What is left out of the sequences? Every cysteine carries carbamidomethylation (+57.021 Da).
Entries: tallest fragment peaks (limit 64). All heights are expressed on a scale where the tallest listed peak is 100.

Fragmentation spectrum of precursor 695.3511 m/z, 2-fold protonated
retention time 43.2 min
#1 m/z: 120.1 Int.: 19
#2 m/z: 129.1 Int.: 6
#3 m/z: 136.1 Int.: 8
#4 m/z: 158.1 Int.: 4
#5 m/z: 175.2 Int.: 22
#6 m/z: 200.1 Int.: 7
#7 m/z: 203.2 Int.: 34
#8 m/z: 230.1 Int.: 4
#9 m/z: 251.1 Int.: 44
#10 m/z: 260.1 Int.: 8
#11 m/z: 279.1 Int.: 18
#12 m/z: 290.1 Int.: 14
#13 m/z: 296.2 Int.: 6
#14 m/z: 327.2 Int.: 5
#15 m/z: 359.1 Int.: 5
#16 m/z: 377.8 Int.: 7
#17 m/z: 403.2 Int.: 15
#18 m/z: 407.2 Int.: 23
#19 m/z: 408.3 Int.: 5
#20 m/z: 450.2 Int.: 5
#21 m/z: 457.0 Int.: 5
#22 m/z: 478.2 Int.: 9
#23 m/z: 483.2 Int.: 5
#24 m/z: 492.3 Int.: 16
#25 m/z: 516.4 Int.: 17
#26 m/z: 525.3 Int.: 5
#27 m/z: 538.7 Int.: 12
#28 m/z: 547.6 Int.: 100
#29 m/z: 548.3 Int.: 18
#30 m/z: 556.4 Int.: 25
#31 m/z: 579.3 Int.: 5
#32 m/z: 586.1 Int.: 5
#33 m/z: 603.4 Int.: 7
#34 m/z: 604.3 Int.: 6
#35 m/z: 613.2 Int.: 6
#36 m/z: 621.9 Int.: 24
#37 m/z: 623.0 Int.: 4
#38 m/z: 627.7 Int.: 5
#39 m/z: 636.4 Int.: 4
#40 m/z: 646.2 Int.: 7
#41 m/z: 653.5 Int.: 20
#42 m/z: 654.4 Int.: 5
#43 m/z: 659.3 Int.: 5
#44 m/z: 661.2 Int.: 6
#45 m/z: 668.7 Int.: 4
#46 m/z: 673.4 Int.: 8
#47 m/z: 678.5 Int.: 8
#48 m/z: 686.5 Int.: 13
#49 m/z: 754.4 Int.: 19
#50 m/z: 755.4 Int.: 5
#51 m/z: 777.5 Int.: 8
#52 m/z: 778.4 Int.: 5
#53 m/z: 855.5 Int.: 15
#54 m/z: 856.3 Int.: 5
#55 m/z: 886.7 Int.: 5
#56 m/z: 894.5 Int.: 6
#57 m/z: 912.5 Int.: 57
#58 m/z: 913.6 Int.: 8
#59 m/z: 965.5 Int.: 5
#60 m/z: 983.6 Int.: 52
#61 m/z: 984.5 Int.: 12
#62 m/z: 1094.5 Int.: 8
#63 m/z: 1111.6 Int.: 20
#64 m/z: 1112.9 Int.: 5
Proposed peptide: FMQAGTTHLIDR
P(correct): 99%
Mods: none | Calculated mass: 1388.6871 Da | Mass error: +0.4 ppm | Source protein: Elongation factor 4 (lepA, A0A7Y7QSE3) | Observed mass: 1388.688 Da | Order taken from the database: none
Peak labels:
158.1,y_1-NH3
175.2,y_1
251.1,a_2
279.1,b_2
290.1,y_2
377.8,y_6 2+
403.2,y_3
407.2,b_3
408.3,b_3 isotope
450.2,a_4
478.2,b_4
492.3,y_9 2+
516.4,y_4
547.6,y_10-H2O 2+
556.4,y_10 2+
621.9,y_11 2+
653.5,y_5
654.4,y_5 isotope
686.5,parent-H2O 2+
754.4,y_6
755.4,y_6 isotope
855.5,y_7
894.5,y_8-H2O
912.5,y_8
913.6,y_8 isotope
965.5,y_9-H2O
983.6,y_9
984.5,y_9 isotope
1094.5,y_10-NH3
1111.6,y_10

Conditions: Species listed for the study: Rhizobium sp. Leaf68 and Sphingomonas sp. Leaf257. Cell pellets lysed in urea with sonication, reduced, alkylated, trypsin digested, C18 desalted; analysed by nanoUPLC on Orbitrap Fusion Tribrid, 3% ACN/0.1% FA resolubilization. Peptides were produced with trypsin as the protease. Mass spectrometer Orbitrap Fusion, fragmentation HCD. Fragments were measured at unit resolution, so match them within 0.5 m/z.